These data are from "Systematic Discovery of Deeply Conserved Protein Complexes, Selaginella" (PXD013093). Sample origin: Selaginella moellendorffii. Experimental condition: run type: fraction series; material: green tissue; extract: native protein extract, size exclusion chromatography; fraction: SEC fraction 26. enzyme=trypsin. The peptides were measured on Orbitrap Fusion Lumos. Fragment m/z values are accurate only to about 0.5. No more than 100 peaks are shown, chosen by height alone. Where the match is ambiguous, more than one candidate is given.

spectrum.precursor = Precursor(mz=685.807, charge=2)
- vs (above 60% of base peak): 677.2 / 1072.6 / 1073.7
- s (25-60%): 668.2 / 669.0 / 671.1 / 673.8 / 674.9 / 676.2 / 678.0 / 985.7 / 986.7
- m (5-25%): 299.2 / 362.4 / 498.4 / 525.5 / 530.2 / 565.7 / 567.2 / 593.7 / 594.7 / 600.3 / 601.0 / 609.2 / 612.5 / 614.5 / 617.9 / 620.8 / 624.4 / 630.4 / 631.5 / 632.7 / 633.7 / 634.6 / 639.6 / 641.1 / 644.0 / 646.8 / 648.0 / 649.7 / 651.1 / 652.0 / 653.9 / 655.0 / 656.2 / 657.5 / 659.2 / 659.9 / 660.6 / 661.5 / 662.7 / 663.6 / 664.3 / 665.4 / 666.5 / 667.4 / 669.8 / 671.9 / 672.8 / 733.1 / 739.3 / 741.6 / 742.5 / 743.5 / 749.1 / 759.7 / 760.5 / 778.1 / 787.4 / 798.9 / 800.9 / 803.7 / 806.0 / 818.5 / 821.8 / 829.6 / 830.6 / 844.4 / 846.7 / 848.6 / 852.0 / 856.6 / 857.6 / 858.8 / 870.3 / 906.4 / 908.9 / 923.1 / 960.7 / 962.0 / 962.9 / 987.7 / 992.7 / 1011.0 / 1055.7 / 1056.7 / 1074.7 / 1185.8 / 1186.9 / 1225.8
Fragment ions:
y3 +TNK: 362.4
y4 +Y: 525.5
y5 +S: 612.5
y6 +E: 741.6
y7 +D: 856.6
y8 +E: 985.7
y9 +S: 1072.6
y10 +I: 1185.8
y10(2+): 593.7
b7: 759.7
b8 +S: 846.7
b5-NH3: 498.4
b7-NH3: 742.5
b8-NH3: 829.6
a8: 818.5
prec-H2O(2+): 677.2
b7 isotope: 760.5
y8 isotope: 986.7
Leading candidate: ANISEDESYTNK, 99%
Elemental formula: C56H87N15O25; Precursor neutral mass: 1369.599 Da